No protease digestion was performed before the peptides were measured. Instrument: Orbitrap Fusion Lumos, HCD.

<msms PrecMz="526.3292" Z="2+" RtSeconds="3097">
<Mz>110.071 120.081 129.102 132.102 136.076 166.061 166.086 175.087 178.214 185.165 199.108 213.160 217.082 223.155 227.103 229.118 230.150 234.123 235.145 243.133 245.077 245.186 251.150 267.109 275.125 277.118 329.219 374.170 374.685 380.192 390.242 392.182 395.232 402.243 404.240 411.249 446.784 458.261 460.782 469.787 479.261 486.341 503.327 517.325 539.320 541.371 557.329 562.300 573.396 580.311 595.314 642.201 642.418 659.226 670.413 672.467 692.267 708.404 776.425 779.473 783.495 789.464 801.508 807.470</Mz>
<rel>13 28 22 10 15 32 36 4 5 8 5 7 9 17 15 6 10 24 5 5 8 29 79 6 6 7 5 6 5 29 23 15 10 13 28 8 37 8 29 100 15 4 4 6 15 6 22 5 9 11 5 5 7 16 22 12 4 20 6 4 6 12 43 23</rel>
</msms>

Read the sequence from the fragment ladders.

Neutral mass 1050.644 Da (precursor m/z 526.3292, 2+).

y ions, from the C-terminus, starting at water plus a proton (19.018):
y1 132.102: +113.084 = L/I
y2 245.186: +113.084 = L/I
y? 573.396: +328.210 = a stretch that the mass alone does not identify
y? 672.467: +99.071 = V
y? 801.508: +129.041 = E
The last y ion falls 250.14 short of MH+, which corresponds to perhaps H + L/I (order unknown)

Beginning at a proton (1.007), read the b ions from the N-terminus:
b2 251.150: +250.143 = perhaps H + L/I (order unknown)
b3 380.192: +129.042 = E
b4 479.261: +99.069 = V
b5 580.311: +101.050 = T
b6 708.404: +128.093 = K
b7 807.470: +99.066 = V
Delta (MH+ - H2O - last b): 226.17 = a gap consistent with L/I + L/I

Partial sequence: [250.143]EVTKVLL. L is written for L/I.

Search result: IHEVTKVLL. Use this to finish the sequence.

- IH: calculated 250.143, observed 250.143
Peptide mass: 1050.644 Da (calculated).

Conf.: confident, 99%
Peak identities: 110.07 immonium H, 132.10 y1, 185.17 internal VL-CO, 213.16 internal VL, 223.16 a2, 229.12 internal EV, 230.15 internal TK, 245.19 y2, 251.15 b2, 267.11 internal HE, 329.22 internal VTK, 380.19 b3, 395.23 b7-H2O++, 404.24 b7++, 458.26 internal EVTK, 460.78 b8++, 469.79 y8++, 479.26 b4, 517.33 parent-H2O++, 562.30 b5-H2O, 573.40 y5, 580.31 b5, 672.47 y6, 708.40 b6, 779.47 a7, 783.50 y7-H2O, 789.46 b7-H2O, 801.51 y7, 807.47 b7